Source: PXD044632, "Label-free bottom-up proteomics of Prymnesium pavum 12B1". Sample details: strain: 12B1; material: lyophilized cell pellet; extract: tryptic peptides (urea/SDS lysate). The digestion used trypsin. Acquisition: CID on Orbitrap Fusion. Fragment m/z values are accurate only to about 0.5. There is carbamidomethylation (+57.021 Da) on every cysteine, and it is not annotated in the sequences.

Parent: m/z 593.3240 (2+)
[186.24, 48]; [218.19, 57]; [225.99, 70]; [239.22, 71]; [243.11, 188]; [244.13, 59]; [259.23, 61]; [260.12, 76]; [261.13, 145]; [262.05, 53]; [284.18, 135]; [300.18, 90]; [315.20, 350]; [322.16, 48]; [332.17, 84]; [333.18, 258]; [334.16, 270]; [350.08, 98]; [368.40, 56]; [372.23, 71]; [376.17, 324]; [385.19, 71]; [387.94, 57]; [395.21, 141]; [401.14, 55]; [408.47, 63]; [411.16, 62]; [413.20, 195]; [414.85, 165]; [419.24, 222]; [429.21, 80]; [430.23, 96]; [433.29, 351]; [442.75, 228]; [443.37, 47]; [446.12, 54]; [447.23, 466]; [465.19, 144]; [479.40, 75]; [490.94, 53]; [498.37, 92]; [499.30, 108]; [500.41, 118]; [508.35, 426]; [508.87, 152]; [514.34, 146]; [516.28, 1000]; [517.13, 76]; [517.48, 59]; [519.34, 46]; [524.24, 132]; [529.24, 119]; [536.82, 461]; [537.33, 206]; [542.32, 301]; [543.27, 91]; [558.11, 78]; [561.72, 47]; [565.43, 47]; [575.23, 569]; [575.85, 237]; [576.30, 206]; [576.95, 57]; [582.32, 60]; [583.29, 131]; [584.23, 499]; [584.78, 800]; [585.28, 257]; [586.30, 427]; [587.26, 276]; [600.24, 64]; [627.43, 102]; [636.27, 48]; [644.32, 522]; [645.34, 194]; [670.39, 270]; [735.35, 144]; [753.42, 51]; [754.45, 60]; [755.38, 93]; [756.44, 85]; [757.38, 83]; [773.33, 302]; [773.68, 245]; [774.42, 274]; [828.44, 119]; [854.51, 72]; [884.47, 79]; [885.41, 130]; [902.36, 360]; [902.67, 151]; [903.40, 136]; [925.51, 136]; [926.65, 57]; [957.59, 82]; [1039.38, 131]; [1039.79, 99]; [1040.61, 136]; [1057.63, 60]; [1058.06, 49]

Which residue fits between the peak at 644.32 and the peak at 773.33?
That is a gap of 129.01, so it matches glutamate (E) (residue mass 129.04).

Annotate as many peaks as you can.
261.13 (y2 +NK), 332.17 (y3 +A), 419.24 (y4 +S), 516.28 (y5 +P), 644.32 (y6 +K), 773.33 (y7 +E), 902.36 (y8 +E), 508.35 (y9^2 +L), 536.82 (y10^2 +G), 284.18 (b3 +LGL), 413.20 (b4 +E), 542.32 (b5 +E), 670.39 (b6 +K), 854.51 (b8 +PS), 925.51 (b9 +A), 243.11 (y2-H2O), 315.20 (y3-NH3), 401.14 (y4-H2O), 755.38 (y7-H2O), 884.47 (y8-H2O), 885.41 (y8-NH3), 395.21 (b4-H2O), 524.24 (b5-H2O), 385.19 (a4), 514.34 (a5), 499.30 (y5-NH3 or y9-H2O^2), 584.78 (precursor-H2O^2), 517.13 (y5 M+1), 543.27 (b5 M+1), 645.34 (y6 M+1), 926.65 (b9 M+1)

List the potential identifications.
LGLEEKPSANK
Assignment confidence: very high

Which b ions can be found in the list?
b3, b4, b5, b6, b8 and b9.